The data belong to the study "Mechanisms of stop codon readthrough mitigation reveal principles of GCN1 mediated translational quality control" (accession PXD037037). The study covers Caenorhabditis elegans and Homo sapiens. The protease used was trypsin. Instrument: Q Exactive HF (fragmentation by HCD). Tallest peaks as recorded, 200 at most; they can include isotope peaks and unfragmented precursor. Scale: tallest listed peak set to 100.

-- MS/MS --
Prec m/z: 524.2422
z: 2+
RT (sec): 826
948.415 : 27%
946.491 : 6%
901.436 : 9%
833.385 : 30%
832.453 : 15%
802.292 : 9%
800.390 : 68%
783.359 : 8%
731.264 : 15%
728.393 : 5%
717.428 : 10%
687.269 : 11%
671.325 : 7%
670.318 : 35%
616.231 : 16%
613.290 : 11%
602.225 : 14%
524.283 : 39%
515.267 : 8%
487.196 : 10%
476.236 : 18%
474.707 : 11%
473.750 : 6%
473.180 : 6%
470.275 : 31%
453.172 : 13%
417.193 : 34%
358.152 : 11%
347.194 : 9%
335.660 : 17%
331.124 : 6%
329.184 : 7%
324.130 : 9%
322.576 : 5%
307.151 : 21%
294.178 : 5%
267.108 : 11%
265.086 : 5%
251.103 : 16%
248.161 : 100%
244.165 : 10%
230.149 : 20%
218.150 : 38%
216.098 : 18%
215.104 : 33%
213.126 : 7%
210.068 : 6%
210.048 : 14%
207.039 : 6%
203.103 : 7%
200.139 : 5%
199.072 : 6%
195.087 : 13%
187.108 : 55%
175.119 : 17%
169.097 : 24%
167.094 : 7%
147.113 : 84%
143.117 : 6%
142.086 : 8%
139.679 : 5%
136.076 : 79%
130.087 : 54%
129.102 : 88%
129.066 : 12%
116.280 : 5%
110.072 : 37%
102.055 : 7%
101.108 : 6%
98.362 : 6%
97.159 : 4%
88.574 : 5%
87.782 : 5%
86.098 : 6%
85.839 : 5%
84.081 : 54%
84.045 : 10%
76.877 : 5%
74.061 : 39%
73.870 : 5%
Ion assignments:
| m/z | ion |
|---|---|
| 147.11 | y1 +K |
| 218.15 | y2 +A |
| 347.19 | y3 +E |
| 476.24 | y4 +E |
| 613.29 | y5 +H |
| 307.15 | y5++ |
| 670.32 | y6 +G |
| 335.66 | y6++ |
| 833.39 | y7 +Y |
| 417.19 | y7++ |
| 948.42 | y8 +D |
| 474.71 | y8++ |
| 215.10 | b2 +VD |
| 129.10 | y1-H2O |
| 130.09 | y1-NH3 |
| 200.14 | y2-H2O |
| 329.18 | y3-H2O |
| 187.11 | a2 |
| 167.09 | internal GH-CO |
| 195.09 | internal GH |
| 267.11 | internal HE |
| 324.13 | internal GHE |
| 358.15 | internal YGH |
| 453.17 | internal GHEE |
| 473.18 | internal DYGH |
| 487.20 | internal YGHE |
| 84.05 | imm(E-H2O) |
| 84.08 | imm(K-NH3) |
| 101.11 | imm(K) |
| 102.06 | imm(E) |
| 110.07 | imm(H) |
| 136.08 | imm(Y) |
| 671.33 | y6 isotope |
Sequence: VDYGHEEAK
How sure: 0.99
Also possible: none in contention
Modified residues: none; Formula: C45H66N12O17; Calculated mass: 1046.4669 Da; Explained intensity: 57%; Bonds covered: 8 of 8; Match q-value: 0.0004; Protein's organism: Caenorhabditis elegans; Precursor neutral mass: 1046.470 Da; Stretches of unproven order: none
Likely interfering peptide: TNDVRVDTK [z=2] - b2 216.10, y2 248.16, b3 331.12, y6 717.43, b7 800.39, y7 832.45, b8 901.44, y8 946.49